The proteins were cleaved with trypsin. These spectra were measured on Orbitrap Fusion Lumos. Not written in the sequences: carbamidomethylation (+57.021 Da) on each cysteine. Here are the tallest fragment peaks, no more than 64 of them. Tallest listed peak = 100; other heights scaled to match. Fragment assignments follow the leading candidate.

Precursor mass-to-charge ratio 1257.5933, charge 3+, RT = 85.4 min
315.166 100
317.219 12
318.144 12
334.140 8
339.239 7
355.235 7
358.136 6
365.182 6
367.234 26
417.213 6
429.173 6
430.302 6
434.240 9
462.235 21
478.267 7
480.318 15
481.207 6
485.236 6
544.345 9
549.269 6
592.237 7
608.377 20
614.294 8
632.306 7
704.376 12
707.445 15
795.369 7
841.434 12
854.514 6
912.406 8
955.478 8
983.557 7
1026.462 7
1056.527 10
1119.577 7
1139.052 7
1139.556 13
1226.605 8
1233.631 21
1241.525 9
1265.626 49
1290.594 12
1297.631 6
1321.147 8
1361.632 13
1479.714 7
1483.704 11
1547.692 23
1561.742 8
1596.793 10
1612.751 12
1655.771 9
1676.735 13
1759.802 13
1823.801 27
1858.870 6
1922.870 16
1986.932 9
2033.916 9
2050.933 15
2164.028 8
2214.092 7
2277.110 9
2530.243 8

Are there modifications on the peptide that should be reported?
Yes. The peptide carries the following: oxidation on M25.

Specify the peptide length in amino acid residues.
It contains 34 residues.

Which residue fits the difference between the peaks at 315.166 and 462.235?
A gap of 147.069 fits phenylalanine (F), residue mass 147.068.

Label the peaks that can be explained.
{"b3": 315.166, "y3": 317.219, "int. FEG": 334.140, "int. LIQ": 355.235, "int. DNQ": 358.136, "int. PGVL": 367.234, "int. ADNQ": 429.173, "y4": 430.302, "a4": 434.240, "b4": 462.235, "int. PGVLI": 480.318, "y5": 544.345, "b5": 549.269, "int. PGVLIQ": 608.377, "b6-H2O": 632.306, "y6": 704.376, "b7-H2O": 795.369, "y7": 841.434, "y16 2+": 912.406, "y8": 955.478, "y9": 1056.527, "y20 2+": 1139.052, "y10-CH4SO": 1139.556, "y23-CH4SO 2+": 1233.631, "y23 2+": 1265.626, "y11": 1290.594, "y12-CH4SO": 1297.631, "y24-NH3 2+": 1321.147, "y12": 1361.632, "y27 2+": 1479.714, "y14-CH4SO": 1483.704, "y14": 1547.692, "y15": 1676.735, "y16-CH4SO": 1759.802, "y16": 1823.801, "y17-CH4SO": 1858.870, "y17": 1922.870, "y18-CH4SO": 1986.932, "y18-NH3": 2033.916, "y18": 2050.933, "y19": 2164.028, "y20": 2277.110, "y23": 2530.243}

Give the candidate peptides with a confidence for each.
SQVFSTYADNQPGVLIQVFEGEASM[Oxidation]TNHCNLLGK (prob. 0.99)

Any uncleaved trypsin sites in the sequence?
No missed cleavages.

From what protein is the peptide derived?
Heat shock protein 70, putative (EHI_052860, C4M3S5), residues 428 to 461.